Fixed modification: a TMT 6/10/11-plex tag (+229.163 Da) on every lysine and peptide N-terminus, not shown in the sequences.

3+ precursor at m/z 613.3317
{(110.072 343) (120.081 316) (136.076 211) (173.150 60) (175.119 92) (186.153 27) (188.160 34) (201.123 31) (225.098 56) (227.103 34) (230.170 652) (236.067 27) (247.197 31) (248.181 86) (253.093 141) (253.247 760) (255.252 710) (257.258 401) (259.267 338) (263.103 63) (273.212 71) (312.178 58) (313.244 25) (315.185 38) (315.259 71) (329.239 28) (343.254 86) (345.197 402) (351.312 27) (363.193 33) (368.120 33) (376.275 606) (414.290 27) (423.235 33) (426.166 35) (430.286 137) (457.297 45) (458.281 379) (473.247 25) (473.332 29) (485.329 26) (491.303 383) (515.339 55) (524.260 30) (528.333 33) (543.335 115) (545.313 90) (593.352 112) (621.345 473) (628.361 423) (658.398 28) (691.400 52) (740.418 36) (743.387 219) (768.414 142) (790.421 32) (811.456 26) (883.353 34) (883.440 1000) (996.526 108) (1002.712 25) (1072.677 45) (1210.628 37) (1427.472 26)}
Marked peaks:
- 376.28: y1 +K
- 491.30: y2 +D
- 628.36: y3 +H
- 743.39: y4 +D
- 345.20: b1 +D
- 458.28: b2 +I
- 621.35: b3 +Y
- 768.41: b4 +F
- 883.44: b5 +D
- 996.53: b6 +L
- 1210.63: b8 +VD
- 363.19: y4-H2O 2+
- 430.29: a2
- 593.35: a3
- 740.42: a4
- 225.10: int DH-CO
- 253.09: int DH
- 263.10: int FD
- 368.12: int DHD
- 426.17: int YFD
- 110.07: imm. H
- 120.08: imm. F
- 136.08: imm. Y
- 230.17: intact tag
Likeliest peptide: DIYFDLVDHDK
How sure: secure
Modifications: only the fixed ones; Theoretical neutral mass: 1836.9664 Da; Share of listed intensity explained: 62%; Bonds covered: 10 of 10; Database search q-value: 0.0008; Stretches of unproven order: none

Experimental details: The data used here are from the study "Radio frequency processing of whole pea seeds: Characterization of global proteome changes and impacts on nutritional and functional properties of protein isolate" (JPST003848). The biological source of the sample is Lathyrus oleraceus subsp. oleraceus. Recorded for this sample: material: seed protein isolate. Digest: trypsin. Data acquired on Q Exactive.